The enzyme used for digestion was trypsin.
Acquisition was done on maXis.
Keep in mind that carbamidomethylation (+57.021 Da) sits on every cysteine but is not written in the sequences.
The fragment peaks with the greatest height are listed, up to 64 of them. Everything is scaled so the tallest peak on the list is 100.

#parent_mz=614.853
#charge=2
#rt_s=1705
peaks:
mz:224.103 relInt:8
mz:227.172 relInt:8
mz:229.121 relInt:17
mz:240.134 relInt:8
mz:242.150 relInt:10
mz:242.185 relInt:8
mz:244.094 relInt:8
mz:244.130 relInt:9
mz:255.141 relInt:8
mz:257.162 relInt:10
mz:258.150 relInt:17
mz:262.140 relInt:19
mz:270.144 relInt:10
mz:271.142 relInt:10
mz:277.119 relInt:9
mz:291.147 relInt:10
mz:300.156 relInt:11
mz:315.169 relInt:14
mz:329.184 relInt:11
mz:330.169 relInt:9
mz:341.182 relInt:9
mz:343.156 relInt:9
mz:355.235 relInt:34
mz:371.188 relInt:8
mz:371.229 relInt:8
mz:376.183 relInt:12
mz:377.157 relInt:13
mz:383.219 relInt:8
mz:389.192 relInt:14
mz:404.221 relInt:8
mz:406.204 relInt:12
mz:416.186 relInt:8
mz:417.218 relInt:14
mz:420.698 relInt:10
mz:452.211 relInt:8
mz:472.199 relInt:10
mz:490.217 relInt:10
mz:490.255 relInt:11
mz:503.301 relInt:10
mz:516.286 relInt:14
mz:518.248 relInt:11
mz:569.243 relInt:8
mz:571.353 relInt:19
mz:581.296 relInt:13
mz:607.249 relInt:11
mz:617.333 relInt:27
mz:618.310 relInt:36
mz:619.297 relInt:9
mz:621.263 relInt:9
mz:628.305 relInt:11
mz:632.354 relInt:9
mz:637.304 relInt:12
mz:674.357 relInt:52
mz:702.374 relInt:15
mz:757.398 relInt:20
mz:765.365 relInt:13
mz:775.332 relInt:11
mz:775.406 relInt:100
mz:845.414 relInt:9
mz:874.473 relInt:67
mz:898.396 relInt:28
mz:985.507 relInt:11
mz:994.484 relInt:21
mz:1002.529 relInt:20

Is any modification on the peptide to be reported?
No modification to report.

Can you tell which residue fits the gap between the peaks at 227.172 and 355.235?
The difference is 128.063, which corresponds to glutamine (Q), residue mass 128.059.

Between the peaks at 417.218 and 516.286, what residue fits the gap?
The spacing comes out at 99.068. That corresponds to valine (V), residue mass 99.068.

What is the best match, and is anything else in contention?
LLQVTGTVQNR [99%]

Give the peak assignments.
417.218 -> y3, 516.286 -> y4, 617.333 -> y5, 674.357 -> y6, 775.406 -> y7, 874.473 -> y8, 1002.529 -> y9, 227.172 -> b2, 355.235 -> b3, 757.398 -> y7-H2O, 985.507 -> y9-NH3, 329.184 -> int. QVT

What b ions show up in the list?
b2 and b3.

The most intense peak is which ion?
For m/z 775.406, the assignment is y7: the last 7 residues (TGTVQNR), charge 1+.